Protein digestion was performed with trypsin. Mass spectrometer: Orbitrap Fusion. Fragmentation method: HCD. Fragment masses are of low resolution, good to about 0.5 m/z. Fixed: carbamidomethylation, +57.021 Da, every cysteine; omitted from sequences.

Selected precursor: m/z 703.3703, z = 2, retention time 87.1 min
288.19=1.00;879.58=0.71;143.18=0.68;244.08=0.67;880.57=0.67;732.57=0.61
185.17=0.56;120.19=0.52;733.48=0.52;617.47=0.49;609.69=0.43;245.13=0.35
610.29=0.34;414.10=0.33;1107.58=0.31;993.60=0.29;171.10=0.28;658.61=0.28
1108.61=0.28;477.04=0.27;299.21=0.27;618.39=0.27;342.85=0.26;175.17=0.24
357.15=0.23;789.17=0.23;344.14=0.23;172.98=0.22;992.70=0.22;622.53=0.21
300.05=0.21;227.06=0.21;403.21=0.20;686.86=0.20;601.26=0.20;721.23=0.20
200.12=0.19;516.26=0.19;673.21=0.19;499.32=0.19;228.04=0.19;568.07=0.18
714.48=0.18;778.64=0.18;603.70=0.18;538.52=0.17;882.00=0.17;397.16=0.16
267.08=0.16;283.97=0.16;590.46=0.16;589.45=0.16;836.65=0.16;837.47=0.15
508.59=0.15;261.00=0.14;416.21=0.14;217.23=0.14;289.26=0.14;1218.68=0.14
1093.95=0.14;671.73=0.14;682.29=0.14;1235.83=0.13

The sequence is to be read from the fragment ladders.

Neutral mass 1404.726 Da (precursor m/z 703.3703, 2+).

From a start of water plus a proton (19.018), the y ions read from the C-terminal end:
y1 175.17: +156.15 = R
y2 288.19: +113.02 = L/I
y3 403.21: +115.02 = D
y4 516.26: +113.05 = L/I
y5 617.47: +101.21 = T
y6 732.57: +115.10 = D
y7 879.58: +147.01 = F
y8 992.70: +113.12 = L/I
y9 1107.58: +114.88 = D
The gap from the last y ion to the whole peptide (MH+) is 298.15, which corresponds to an unresolved gap

In the b series, reading runs from the N-terminus and begins at a proton (1.007):
b2 171.10: +170.09 = possibly A + V, or G + L/I
b3 299.21: +128.11 = K/Q
b4 414.10: +114.89 = D

The steps fix [170.09](K/Q)DLFDTLDLR, where a mass stands for residues that they leave open. Leu and Ile weigh the same, so both are written L.

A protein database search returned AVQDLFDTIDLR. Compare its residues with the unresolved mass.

The gap of 170.09 is AV, calculated 170.106.
The whole peptide comes to 1404.725 Da, against 1404.726 measured.

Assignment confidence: 99%
Interpreted peaks:
| m/z | ion |
|---|---|
| 175.17 | y1+ |
| 288.19 | y2+ |
| 403.21 | y3+ |
| 516.26 | y4+ |
| 617.47 | y5+ |
| 732.57 | y6+ |
| 879.58 | y7+ |
| 992.70 | y8+ |
| 1107.58 | y9+ |
| 171.10 | b2+ |
| 299.21 | b3+ |
| 414.10 | b4+ |
| 397.16 | b4-NH3+ |
| 143.18 | a2+ |
| 499.32 | a5+ or y4-NH3+ |
| 120.19 | immonium F |